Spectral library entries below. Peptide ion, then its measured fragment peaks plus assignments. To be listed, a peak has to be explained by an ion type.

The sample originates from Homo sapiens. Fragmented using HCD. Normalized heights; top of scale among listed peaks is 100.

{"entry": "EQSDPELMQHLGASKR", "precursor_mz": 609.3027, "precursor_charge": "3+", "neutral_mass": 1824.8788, "peakList": [[110.07, 4, "immonium H"], [129.07, 22, "internal GA"], [175.12, 11, "y1"], [199.11, 6, "internal PE-CO"], [203.07, 3, "internal SD"], [227.10, 18, "internal PE"], [240.10, 50, "b2-H2O"], [241.08, 4, "b2-NH3"], [258.11, 8, "b2"], [327.13, 9, "b3-H2O"], [340.19, 12, "internal PEL"], [384.73, 5, "y7++"], [390.25, 4, "y3"], [429.16, 2, "internal SDPE"], [439.75, 3, "y8-H2O++"], [440.25, 5, "y8-NH3++"], [442.16, 4, "b4-H2O"], [461.28, 3, "y4"], [514.28, 12, "y9++"], [518.31, 27, "y5"], [570.82, 23, "y10++"], [599.29, 3, "internal PELMQ"], [626.34, 4, "y11-H2O++"], [626.84, 4, "y11-H2O++ M+1"], [631.39, 16, "y6"], [635.34, 11, "y11++"], [674.87, 3, "y12-H2O++"], [675.36, 6, "y12-NH3++"], [683.87, 97, "y12++"], [684.37, 100, "y12++ M+1"], [736.35, 4, "internal PELMQH"], [741.38, 8, "y13++"], [768.45, 19, "y7"], [776.39, 3, "y14-NH3++"], [784.90, 25, "y14++"], [896.51, 13, "y8"], [1027.55, 11, "y9"], [1140.63, 5, "y10"]]}
Estimated probability: 0.99